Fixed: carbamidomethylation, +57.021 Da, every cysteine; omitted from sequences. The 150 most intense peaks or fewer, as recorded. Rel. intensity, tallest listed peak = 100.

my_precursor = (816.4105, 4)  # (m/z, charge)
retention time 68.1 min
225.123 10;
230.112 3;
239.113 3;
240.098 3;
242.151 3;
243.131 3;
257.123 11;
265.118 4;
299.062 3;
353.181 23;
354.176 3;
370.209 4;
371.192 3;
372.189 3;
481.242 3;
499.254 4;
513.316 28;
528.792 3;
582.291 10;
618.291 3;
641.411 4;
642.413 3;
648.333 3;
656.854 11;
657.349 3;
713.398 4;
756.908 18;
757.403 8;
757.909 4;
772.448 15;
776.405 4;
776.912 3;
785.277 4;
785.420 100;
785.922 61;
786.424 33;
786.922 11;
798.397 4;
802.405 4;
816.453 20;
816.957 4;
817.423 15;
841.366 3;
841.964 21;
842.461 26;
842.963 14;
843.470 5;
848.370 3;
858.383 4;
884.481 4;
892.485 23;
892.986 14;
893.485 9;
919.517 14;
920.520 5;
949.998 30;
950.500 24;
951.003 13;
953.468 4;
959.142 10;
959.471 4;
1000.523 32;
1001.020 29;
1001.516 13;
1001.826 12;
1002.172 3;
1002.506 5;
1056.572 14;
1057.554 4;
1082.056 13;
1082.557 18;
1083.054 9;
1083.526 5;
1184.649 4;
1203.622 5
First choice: EIQQTEEK[GG]YTDTLGSIQQHFMKPLQR
Estimated probability: 99%
Other candidates: none close
Modified residues: a diglycine remnant of ubiquitin on K8; Elemental formula: C141H224N40O47S; Source protein: Proto-oncogene vav (Vav1, P27870); Position in protein: 201-226; Observed mass: 3261.613 Da; Residues whose order the peaks leave open: E1-I2, T5-E7, P23-R26
Peak labels:
* 225.123 = b2-H2O
* 230.112 = internal-QT
* 242.151 = internal-IQ
* 243.131 = b2
* 257.123 = internal-QQ
* 265.118 = internal-YT
* 353.181 = b3-H2O
* 354.176 = internal-EK[GG]-H2O
* 370.209 = internal-IQQ
* 371.192 = b3
* 372.189 = internal-EK[GG]
* 481.242 = b4-H2O
* 499.254 = b4
* 513.316 = y4
* 528.792 = y8^2
* 582.291 = b5-H2O
* 641.411 = y5
* 642.413 = y5 M+1
* 648.333 = y10-NH3^2
* 656.854 = y10^2
* 657.349 = y10^2 M+1
* 713.398 = y11^2
* 756.908 = y12^2
* 757.403 = y12^2 M+1
* 757.909 = y12^2 M+2
* 772.448 = y6
* 785.420 = y13^2
* 785.922 = y13^2 M+1
* 786.424 = y13^2 M+2
* 786.922 = y13^2 M+3
* 841.366 = b7-NH3
* 841.964 = y14^2
* 842.461 = y14^2 M+1
* 842.963 = y14^2 M+2
* 843.470 = y14^2 M+3
* 858.383 = b7
* 892.485 = y15^2
* 892.986 = y15^2 M+1
* 893.485 = y15^2 M+2
* 919.517 = y7
* 920.520 = y7 M+1
* 949.998 = y16^2
* 950.500 = y16^2 M+1
* 951.003 = y16^2 M+2
* 1000.523 = y17^2
* 1001.020 = y17^2 M+1
* 1001.516 = y17^2 M+2
* 1056.572 = y8
* 1082.056 = y18^2
* 1082.557 = y18^2 M+1
* 1083.054 = y18^2 M+2

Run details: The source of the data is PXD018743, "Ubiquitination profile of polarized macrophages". Biological source: Mus musculus. Experimental condition: material: macrophages; treatment: vehicle (PBS); extract: K-ε-GG ubiquitin remnant peptide enrichment. Proteolysis was carried out with trypsin. Precursors were fragmented using HCD; instrument: Q Exactive.